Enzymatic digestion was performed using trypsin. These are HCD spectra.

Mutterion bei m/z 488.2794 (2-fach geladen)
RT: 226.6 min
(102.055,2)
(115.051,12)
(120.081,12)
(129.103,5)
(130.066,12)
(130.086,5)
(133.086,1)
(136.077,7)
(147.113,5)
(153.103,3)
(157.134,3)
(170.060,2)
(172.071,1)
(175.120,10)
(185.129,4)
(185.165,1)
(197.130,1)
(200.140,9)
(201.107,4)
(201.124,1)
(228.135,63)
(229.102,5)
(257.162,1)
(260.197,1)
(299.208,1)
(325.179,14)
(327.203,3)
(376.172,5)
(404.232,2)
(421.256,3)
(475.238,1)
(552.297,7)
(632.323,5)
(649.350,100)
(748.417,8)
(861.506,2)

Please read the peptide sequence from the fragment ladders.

The 2+ precursor at m/z 488.2794 corresponds to a neutral mass of 974.544 Da.

y series, reading in from the C-terminus, initial value water plus a proton (19.018):
y1 175.120: +156.102 = R
y3 421.256: +246.136 = maybe F + V; order not shown
y4 552.297: +131.041 = M
y5 649.350: +97.053 = P
y6 748.417: +99.067 = V
y7 861.506: +113.089 = L/I
Delta mass, final y ion to intact peptide (MH+): 114.05 = perhaps N, or G + G

In the b series, reading runs from the N-terminus and begins at a proton (1.007):
b? 115.051: +114.044 = perhaps N, or G + G
b? 228.135: +113.084 = L/I
b? 327.203: +99.068 = V

The steps fix <gap 114.044>LVPM<gap 246.136>R, where a mass stands for residues that they leave open. L stands for leucine or isoleucine, which have the same mass.

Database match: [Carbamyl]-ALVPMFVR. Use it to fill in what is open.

- [Carbamyl]-A: calculated 114.043, observed 114.044
- FV: calculated 246.137, observed 246.136
The peptide's calculated mass is 974.537 Da.

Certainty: confident, 99%
Fragment assignments: y(5) at 649.350; b(2) at 228.135; y(5)++ at 325.179; b(1) at 115.051; immonium F at 120.081; y(1) at 175.120; a(2) at 200.140; y(6) at 748.417; y(4) at 552.297; int(PM) at 229.102; y(5)-NH3 at 632.323; int(PMF) at 376.172; int(PM-CO) at 201.107; y(3) at 421.256; b(3) at 327.203; y(3)-NH3 at 404.232; y(7) at 861.506; y(2)-NH3 at 257.162; a(3) at 299.208; int(VP) at 197.130; int(VPMF) at 475.238